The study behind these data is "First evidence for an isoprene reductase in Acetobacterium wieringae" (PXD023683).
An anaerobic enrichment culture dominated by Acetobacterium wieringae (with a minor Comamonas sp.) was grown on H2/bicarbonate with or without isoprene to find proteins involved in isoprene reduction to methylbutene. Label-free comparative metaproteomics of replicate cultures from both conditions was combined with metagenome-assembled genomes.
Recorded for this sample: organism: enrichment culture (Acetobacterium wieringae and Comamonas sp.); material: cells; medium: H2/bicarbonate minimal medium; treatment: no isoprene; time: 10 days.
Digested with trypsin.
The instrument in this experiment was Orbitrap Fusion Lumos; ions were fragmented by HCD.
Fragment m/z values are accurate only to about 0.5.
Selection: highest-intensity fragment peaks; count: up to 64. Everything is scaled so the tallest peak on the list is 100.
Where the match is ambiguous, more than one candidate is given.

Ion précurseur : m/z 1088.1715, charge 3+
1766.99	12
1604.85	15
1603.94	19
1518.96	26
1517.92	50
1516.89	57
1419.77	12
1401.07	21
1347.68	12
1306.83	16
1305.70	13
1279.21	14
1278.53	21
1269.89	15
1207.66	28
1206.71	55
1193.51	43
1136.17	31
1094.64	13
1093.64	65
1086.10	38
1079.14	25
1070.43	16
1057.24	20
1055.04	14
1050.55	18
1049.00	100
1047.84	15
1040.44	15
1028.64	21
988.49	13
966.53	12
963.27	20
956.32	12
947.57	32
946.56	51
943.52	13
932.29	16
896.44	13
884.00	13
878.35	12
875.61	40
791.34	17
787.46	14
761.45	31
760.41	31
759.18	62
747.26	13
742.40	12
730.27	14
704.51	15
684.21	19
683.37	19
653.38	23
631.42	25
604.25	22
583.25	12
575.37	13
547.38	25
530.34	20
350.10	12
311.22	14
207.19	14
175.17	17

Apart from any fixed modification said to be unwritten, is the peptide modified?
Nope.

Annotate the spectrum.
175.17 → y1
207.19 → a2
350.10 → b3
530.34 → y4
547.38 → y9++ or b10++
631.42 → y5
653.38 → y11++
742.40 → y6-H2O
747.26 → b7-H2O
759.18 → y13++
875.61 → y7
878.35 → b8
884.00 → y15++
946.56 → y8
947.57 → y8 isotope
963.27 → y17++
1028.64 → y18++
1057.24 → y19++
1093.64 → y9
1094.64 → y9 isotope
1136.17 → y21++
1193.51 → y22++
1206.71 → y10
1207.66 → y10 isotope
1278.53 → y24++
1305.70 → y11
1419.77 → y12
1516.89 → y13
1517.92 → y13 isotope
1603.94 → y14
1604.85 → y14 isotope
1766.99 → y15

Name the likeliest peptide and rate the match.
#1 AYDNDEGLNTGGMGTYSPNVLFADETLNKR | confident, 99%

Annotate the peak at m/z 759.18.
That's y13++ at m/z 759.18, in other words the last 13 residues (PNVLFADETLNKR), charge 2+.

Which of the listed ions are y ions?
y1, y4, y5, y7, y8, y9, y10, y11, y12, y13, y14, y15, y17, y18, y19, y21, y22 and y24.